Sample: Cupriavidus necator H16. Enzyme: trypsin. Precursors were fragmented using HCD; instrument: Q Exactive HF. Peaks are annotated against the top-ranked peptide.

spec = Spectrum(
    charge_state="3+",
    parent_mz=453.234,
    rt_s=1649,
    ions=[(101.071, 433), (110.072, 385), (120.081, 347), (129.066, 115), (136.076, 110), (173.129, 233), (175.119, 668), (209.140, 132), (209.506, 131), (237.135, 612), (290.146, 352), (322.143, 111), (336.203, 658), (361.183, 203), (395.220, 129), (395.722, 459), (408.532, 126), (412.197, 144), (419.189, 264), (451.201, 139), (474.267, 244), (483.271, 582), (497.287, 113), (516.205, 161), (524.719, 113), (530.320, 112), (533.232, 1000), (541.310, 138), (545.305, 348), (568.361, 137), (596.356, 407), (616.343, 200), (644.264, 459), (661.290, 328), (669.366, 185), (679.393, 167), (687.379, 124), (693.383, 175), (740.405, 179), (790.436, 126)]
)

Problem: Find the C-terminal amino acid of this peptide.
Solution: Arginine (R).

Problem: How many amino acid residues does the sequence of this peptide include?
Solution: Its length is 11 residues.

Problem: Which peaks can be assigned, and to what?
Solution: y1 +R (175.119), y2 +D (290.146), y3 +E (419.189), y4 +N (533.232), y5 +Q (661.290), b2 +VH (237.135), b3 +V (336.203), b4 +F (483.271), b5 +L (596.356), y4-NH3 (516.205), y5-NH3 (644.264), y5-H2O^2 (322.143), b6-H2O (679.393), a2 (209.140), a5 (568.361), HVFL internal (497.287), imm(Q) (101.071), imm(H) (110.072), imm(F) (120.081)

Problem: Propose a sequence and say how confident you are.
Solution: {"VHVFLTQNEDR": 0.99}

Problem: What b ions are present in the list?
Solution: b2, b3, b4 and b5.